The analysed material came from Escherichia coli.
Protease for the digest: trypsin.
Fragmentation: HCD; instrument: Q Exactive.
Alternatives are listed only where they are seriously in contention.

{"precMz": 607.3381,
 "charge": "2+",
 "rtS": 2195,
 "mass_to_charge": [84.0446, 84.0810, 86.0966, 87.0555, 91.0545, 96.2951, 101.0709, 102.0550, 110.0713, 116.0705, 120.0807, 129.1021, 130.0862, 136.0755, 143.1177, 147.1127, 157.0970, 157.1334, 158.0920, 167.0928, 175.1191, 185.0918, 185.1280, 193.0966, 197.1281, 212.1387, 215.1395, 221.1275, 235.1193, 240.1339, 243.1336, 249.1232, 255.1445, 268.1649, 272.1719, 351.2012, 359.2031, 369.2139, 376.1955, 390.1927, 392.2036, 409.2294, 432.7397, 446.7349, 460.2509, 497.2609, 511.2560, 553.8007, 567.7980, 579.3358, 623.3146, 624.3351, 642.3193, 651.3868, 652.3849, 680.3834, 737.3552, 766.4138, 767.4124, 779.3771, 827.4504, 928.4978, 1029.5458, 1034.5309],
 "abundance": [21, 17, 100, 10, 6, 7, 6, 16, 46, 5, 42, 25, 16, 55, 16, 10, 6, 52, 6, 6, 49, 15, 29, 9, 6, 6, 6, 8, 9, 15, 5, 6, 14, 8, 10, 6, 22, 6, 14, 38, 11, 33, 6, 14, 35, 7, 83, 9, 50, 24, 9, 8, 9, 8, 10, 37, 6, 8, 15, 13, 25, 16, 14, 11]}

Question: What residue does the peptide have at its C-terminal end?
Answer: The residue is arginine (R).

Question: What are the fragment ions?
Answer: 175.1191: y1 +R | 409.2294: y3 +PH | 579.3358: y5 +GL | 680.3834: y6 +T | 827.4504: y7 +F | 928.4978: y8 +T | 1029.5458: y9 +T | 185.1280: b2 +AL | 158.0920: y1-NH3 | 392.2036: y3-NH3 | 268.1649: b3-H2O | 369.2139: b4-H2O | 157.1334: a2 | 197.1281: internal LT-H2O | 215.1395: internal LT | 221.1275: internal TF-CO | 235.1193: internal PH | 249.1232: internal TF | 86.0966: immonium L/I | 110.0713: immonium H | 120.0807: immonium F

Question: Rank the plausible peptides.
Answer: ALTTFTGLPHR
Conf.: 0.99

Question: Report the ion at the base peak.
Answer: At m/z 86.0966 the ion is immonium L/I, which denotes the immonium ion of leucine or isoleucine.